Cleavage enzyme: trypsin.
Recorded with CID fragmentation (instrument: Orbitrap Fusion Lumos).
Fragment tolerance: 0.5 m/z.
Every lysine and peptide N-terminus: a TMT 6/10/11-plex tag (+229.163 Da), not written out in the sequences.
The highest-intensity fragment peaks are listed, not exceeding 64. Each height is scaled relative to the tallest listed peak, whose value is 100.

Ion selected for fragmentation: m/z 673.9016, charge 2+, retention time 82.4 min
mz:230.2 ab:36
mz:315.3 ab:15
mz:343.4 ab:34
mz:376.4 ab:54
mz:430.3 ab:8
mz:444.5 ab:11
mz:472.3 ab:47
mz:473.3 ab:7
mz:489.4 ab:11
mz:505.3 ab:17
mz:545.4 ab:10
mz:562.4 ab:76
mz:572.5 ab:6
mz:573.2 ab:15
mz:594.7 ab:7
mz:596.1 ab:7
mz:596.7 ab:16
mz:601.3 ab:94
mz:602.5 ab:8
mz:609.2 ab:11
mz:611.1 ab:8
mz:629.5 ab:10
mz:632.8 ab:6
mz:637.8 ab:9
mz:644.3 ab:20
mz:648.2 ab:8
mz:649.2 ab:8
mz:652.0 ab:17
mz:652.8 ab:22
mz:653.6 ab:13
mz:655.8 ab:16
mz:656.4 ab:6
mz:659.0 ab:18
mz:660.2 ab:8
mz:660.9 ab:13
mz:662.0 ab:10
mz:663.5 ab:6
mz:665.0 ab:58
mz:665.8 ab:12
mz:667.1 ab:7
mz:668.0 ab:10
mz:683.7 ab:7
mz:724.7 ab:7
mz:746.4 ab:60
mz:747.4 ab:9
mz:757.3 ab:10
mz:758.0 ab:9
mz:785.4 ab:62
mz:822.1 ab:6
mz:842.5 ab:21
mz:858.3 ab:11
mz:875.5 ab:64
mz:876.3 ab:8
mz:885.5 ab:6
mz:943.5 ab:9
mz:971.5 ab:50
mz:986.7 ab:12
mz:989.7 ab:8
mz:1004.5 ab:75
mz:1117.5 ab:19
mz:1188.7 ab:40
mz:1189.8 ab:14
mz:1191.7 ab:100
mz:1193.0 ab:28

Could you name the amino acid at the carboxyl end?
Lysine, written K.

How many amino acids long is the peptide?
8 residues in total.

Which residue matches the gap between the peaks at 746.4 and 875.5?
A difference of 129.1 is observed; it matches glutamate (E), residue mass 129.0.

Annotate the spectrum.
a1	315.3
b1	343.4
y1	376.4
b2	472.3
b2+i	473.3
y2	505.3
y3-NH3	545.4
y3	562.4
a3	573.2
b3	601.3
a4	644.3
parent-H2O^2	665.0
y5	746.4
y5+i	747.4
b5	785.4
b6	842.5
y6	875.5
y6+i	876.3
b7	971.5
y7	1004.5

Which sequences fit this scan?
IEEALGEK
Certainty: 98%